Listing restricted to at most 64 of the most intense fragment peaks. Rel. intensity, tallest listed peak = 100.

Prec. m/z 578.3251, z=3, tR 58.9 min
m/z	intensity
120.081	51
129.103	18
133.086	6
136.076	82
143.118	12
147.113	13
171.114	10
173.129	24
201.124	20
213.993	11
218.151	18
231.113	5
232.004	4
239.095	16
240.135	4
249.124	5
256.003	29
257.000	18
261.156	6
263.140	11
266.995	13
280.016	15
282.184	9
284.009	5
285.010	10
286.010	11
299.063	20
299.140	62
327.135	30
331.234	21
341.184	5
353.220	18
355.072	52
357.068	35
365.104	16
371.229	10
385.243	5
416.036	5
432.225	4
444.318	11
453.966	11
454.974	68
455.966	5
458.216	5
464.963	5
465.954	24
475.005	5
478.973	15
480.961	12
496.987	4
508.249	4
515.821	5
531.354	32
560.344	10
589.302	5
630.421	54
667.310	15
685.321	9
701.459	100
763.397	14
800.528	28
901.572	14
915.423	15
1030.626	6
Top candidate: YYVTSAFTVAVSIIAK (prob. 99%)
Theoretical neutral mass: 1731.9447 Da
Backbone bonds with an ion: 12 of 15
Taxon: Homo sapiens
Observed mass: 1731.953 Da
Residues the ladder does not order: V3-S5
Peak assignments: 120.081 [imm. F]; 129.103 [y1-H2O]; 136.076 [imm. Y]; 143.118 [int. VA-CO]; 147.113 [y1]; 171.114 [int. VA]; 201.124 [y2-NH3]; 218.151 [y2]; 231.113 [int. FT-H2O]; 249.124 [int. FT]; 263.140 [int. YV]; 299.140 [a2]; 327.135 [b2]; 331.234 [y3]; 371.229 [int. TVAV]; 385.243 [int. SIIA]; 444.318 [y4]; 515.821 [y10-H2O^2]; 531.354 [y5]; 560.344 [y11^2]; 630.421 [y6]; 667.310 [b6-H2O]; 685.321 [b6]; 701.459 [y7]; 800.528 [y8]; 901.572 [y9]; 915.423 [b8-H2O]; 1030.626 [y10-H2O]

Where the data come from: The biological material was derived from Homo sapiens. Peptides were produced with trypsin as the protease. Spectra were acquired by HCD fragmentation.